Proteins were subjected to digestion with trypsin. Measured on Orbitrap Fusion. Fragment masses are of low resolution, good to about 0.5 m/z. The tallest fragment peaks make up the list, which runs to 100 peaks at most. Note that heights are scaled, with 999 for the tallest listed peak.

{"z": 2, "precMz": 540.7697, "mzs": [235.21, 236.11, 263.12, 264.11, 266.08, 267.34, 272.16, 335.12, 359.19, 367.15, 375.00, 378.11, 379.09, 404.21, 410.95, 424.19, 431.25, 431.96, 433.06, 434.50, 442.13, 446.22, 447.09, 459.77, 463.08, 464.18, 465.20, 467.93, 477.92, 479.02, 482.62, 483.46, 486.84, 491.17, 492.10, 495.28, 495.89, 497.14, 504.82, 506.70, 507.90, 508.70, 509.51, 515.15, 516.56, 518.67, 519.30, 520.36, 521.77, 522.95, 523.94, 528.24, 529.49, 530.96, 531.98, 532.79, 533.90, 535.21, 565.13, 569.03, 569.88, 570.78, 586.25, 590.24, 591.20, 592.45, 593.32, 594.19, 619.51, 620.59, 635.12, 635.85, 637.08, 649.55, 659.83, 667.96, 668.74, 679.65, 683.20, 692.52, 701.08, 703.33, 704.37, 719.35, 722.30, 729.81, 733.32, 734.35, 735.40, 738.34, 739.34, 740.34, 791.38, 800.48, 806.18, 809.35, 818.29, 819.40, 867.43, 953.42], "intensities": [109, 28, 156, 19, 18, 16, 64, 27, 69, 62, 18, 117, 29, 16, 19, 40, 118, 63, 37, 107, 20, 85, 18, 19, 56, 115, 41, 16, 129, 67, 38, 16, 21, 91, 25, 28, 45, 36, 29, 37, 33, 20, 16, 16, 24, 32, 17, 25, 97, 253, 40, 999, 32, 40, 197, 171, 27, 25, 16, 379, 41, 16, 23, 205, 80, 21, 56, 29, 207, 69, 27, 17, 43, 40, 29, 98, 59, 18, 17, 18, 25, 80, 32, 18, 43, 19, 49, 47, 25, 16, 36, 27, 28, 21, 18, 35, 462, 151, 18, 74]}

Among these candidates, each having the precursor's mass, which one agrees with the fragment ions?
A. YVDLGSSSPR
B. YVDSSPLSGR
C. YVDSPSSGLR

Option A. A count of matched b and y ions gives 14 for A, 8 for B and 8 for C.

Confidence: 99%
Interpreted peaks:
y8	818.29
y6	590.24
precursor-H2O++	531.98
b2	263.12
y8 13C	819.40
b3	378.11
a2	235.21
b4	491.17
y4	446.22
y7	703.33
y6 13C	591.20
y3	359.19
y2	272.16
b7	722.30
b8	809.35
b3 13C	379.09
b8-H2O	791.38
b4 13C	492.10
y4 13C	447.09